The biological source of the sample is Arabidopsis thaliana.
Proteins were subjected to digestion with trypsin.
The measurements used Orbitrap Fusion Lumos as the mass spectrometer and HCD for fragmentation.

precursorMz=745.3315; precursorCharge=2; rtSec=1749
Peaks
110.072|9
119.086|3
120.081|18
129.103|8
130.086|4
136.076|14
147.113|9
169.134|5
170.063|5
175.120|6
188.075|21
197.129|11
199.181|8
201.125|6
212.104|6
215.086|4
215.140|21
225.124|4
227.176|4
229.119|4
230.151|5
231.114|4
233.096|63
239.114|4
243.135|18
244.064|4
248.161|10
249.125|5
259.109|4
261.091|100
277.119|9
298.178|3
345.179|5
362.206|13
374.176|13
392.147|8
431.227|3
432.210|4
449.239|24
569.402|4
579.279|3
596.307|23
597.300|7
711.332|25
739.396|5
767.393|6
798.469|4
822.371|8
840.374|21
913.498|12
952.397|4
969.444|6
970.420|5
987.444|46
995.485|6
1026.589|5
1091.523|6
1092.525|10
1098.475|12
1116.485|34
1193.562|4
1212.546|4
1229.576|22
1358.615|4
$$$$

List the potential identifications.
MEIEFEDFSNTK
Reliability: near certain, 99%

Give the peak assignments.
mz,ion
120.081,F immonium
129.103,y1-H2O
130.086,y1-NH3
147.113,y1
215.140,int EI-CO
225.124,int EI-H2O
230.151,y2-H2O
233.096,a2
243.135,int EI
248.161,y2
249.125,int EF-CO
259.109,int EF-H2O
261.091,b2
277.119,int EF
345.179,y3-NH3
362.206,y3
374.176,b3
392.147,int FED
431.227,y4-H2O
432.210,y4-NH3
449.239,y4
579.279,y5-NH3
596.307,y5
711.332,y6
822.371,y7-H2O
840.374,y7
969.444,y8-H2O
970.420,y8-NH3
987.444,y8
1098.475,y9-H2O
1116.485,y9
1212.546,y10-NH3
1229.576,y10
1358.615,y11